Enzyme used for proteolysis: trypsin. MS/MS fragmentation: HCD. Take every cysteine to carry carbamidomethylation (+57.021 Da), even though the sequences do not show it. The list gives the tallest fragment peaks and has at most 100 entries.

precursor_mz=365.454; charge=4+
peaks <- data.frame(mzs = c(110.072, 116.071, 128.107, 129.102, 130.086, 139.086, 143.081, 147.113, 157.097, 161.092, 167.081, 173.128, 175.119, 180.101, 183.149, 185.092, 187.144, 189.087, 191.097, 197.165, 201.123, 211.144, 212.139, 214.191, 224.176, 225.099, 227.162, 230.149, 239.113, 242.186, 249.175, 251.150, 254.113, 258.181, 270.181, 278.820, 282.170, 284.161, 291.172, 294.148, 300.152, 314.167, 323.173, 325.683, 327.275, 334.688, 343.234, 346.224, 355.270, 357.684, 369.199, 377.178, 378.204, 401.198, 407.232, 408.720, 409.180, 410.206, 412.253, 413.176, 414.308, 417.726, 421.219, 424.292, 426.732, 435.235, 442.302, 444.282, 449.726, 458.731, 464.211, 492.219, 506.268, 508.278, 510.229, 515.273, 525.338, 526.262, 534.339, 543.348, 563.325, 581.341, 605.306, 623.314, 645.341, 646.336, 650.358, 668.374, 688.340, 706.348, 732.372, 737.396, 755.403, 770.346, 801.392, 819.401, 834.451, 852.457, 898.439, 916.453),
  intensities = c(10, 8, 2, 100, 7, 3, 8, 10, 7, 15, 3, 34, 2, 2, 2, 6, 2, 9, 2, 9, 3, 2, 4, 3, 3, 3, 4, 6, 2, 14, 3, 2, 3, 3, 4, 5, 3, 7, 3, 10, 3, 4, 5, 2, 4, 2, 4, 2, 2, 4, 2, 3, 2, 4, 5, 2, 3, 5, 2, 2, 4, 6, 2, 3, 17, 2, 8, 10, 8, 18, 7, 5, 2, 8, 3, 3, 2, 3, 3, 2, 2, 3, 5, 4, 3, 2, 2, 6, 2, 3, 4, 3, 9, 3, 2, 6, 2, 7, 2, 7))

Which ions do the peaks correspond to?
[(147.113, "y(1)"), (294.148, "y(2)"), (407.232, "y(3)"), (508.278, "y(4)"), (645.341, "y(5)"), (323.173, "y(5)(2+)"), (732.372, "y(6)"), (819.401, "y(7)"), (410.206, "y(7)(2+)"), (916.453, "y(8)"), (458.731, "y(8)(2+)"), (515.273, "y(9)(2+)"), (189.087, "b(2)"), (543.348, "b(5)"), (129.102, "y(1)-18"), (130.086, "y(1)-17"), (230.149, "y(2)-64"), (343.234, "y(3)-64"), (444.282, "y(4)-64"), (581.341, "y(5)-64"), (291.172, "y(5)-64(2+)"), (314.167, "y(5)-18(2+)"), (668.374, "y(6)-64"), (357.684, "y(6)-18(2+)"), (755.403, "y(7)-64"), (801.392, "y(7)-18"), (378.204, "y(7)-64(2+)"), (401.198, "y(7)-18(2+)"), (852.457, "y(8)-64"), (898.439, "y(8)-18"), (426.732, "y(8)-64(2+)"), (449.726, "y(8)-18(2+)"), (506.268, "y(9)-18(2+)"), (284.161, "b(3)-18"), (412.253, "b(4)-18"), (525.338, "b(5)-18"), (161.092, "a(2)"), (355.270, "int(IKI)"), (409.180, "int(PSSH)"), (413.176, "int(SSHT)"), (442.302, "int(SIKI)"), (510.229, "int(PSSHT)"), (623.314, "int(PSSHTL)"), (110.072, "imm(H)")]

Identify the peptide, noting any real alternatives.
1) TSIKIPSSHTLM(ox)K [0.99]

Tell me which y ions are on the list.
y1, y2, y3, y4, y5, y6, y7, y8 and y9.

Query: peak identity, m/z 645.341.
It is y(5) at m/z 645.341: the last 5 residues (HTLMK), charge 1+.

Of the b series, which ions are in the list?
b2 and b5.

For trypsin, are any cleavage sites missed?
1 (after K4).